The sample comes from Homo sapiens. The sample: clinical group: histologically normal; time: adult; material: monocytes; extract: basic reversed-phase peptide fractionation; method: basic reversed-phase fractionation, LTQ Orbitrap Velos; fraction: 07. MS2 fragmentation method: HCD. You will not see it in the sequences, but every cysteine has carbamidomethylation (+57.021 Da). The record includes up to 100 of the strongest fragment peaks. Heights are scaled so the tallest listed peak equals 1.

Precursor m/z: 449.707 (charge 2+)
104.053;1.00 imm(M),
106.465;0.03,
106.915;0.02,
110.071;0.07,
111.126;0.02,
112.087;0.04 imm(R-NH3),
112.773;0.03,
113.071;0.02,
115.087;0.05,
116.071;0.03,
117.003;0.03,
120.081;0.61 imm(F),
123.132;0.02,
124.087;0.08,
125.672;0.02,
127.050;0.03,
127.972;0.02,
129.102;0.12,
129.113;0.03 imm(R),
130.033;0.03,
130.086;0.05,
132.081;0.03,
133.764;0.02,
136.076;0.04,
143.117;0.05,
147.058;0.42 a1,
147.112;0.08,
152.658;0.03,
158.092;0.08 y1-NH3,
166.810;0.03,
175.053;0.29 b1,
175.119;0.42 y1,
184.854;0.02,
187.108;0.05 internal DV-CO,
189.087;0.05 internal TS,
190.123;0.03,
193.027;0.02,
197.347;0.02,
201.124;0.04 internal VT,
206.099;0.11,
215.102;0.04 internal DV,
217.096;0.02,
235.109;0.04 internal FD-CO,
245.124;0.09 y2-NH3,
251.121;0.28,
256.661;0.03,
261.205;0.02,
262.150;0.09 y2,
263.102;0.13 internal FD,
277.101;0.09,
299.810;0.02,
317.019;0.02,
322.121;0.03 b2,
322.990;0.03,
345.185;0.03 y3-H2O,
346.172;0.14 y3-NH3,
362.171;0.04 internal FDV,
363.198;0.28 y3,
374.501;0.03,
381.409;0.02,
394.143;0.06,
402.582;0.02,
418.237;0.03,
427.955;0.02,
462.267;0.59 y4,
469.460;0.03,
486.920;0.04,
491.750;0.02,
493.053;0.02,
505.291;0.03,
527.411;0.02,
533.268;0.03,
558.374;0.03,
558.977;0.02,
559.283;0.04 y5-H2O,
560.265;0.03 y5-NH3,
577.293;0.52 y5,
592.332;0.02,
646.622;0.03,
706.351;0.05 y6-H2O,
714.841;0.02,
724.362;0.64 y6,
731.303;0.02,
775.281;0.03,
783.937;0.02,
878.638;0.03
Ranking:
1. (carb)-MFDVTSR	99%
Molecular formula: C37H59N11O13S; Protein match: GTP-binding nuclear protein Ran (RAN, P62826); Protein positions: 89-95; Neutral mass: 897.399 Da; Order not shown by the fragments: none